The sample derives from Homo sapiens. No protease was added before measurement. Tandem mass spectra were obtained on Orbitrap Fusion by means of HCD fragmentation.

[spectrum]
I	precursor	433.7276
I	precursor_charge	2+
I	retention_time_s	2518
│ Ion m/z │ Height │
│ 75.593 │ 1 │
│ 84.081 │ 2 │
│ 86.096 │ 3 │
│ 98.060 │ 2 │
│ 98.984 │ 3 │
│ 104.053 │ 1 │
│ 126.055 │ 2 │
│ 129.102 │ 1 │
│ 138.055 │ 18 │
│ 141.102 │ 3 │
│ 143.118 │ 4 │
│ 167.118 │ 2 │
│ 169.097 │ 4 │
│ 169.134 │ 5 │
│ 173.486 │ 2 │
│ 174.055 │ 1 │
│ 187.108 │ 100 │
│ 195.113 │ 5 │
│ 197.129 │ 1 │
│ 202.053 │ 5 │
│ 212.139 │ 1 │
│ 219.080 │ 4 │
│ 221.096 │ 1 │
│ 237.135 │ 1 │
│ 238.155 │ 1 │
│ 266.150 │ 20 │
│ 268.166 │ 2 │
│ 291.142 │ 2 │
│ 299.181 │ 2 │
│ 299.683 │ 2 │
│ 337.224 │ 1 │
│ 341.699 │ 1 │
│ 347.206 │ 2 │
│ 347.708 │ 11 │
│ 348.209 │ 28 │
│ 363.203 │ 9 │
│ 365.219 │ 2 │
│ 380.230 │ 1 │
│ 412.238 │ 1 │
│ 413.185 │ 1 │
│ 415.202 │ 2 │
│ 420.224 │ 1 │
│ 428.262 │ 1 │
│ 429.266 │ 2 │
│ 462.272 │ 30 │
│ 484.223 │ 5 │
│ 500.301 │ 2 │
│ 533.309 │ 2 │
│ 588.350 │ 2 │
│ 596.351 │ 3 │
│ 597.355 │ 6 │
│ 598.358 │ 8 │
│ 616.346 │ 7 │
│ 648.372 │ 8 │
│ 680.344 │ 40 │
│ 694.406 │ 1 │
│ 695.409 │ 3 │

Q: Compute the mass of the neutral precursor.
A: Neutral mass = 2 × (m/z − 1.00728) = 865.441 Da.

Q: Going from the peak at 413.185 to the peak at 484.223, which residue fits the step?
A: Between the peaks lies a gap of 71.038, matching alanine (A), for which the residue mass is 71.037.

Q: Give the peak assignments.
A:
187.11 → y2
680.34 → b7
462.27 → PPAPV internal
266.15 → PPA internal
363.20 → PPAP internal
648.37 → y7
616.35 → b7-CH4SO
484.22 → b5
169.13 → PV-CO internal
195.11 → PP internal
169.10 → y2-H2O
219.08 → b2
167.12 → PP-CO internal
268.17 → y3-H2O
365.22 → y4-H2O
197.13 → PV internal
413.19 → b4
104.05 → imm. M
420.22 → b5-CH4SO

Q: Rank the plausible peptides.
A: AM[Oxidation]PPAPVPA (95%)

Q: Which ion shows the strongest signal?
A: The signal at m/z 187.108 is annotated y2: the last 2 residues (PA), charge 1+.

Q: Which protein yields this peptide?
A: Non-POU domain-containing octamer-binding protein (NONO, Q15233), residues 400 to 408.

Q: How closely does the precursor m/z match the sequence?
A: m/z (calc) = 433.7257; error = +4.5 ppm.

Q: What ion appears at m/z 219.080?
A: m/z 219.080: b2, the first 2 residues (AM), charge 1+.